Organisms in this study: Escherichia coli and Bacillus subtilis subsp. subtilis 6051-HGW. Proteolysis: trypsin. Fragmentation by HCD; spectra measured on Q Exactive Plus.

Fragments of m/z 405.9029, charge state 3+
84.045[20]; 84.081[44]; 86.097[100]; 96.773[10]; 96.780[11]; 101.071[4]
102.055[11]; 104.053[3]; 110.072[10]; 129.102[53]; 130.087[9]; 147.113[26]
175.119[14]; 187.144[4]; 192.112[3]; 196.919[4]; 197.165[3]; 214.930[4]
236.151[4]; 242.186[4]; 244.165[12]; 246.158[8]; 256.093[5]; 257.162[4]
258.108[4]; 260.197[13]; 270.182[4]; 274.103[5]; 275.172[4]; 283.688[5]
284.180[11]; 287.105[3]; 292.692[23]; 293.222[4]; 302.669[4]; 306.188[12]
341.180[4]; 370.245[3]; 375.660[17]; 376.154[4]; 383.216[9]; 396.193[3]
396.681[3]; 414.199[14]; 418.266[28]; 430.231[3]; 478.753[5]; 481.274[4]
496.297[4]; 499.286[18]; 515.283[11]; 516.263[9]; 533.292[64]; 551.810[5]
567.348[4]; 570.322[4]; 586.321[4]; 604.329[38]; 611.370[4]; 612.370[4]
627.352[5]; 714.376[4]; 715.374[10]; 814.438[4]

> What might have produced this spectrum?
LKQELAN(+0.98)GTLK (99%)

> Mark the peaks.
84.045 → immonium E-H2O
84.081 → immonium K-NH3
86.097 → immonium L/I
101.071 → immonium Q
102.055 → immonium E
129.102 → y1-H2O
130.087 → y1-NH3
147.113 → y1
242.186 → b2
256.093 → N(+0.98)GT-H2O internal
257.162 → KQ internal
258.108 → QE internal
260.197 → y2
274.103 → N(+0.98)GT internal
302.669 → y6^2
370.245 → b3
418.266 → y4
478.753 → b9^2
481.274 → b4-H2O
499.286 → b4
515.283 → y5-H2O
516.263 → y5-NH3
533.292 → y5
551.810 → y10^2
586.321 → y6-H2O
604.329 → y6
612.370 → b5

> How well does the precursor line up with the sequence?
Theory gives m/z 405.9030; the error is then -0.1 ppm.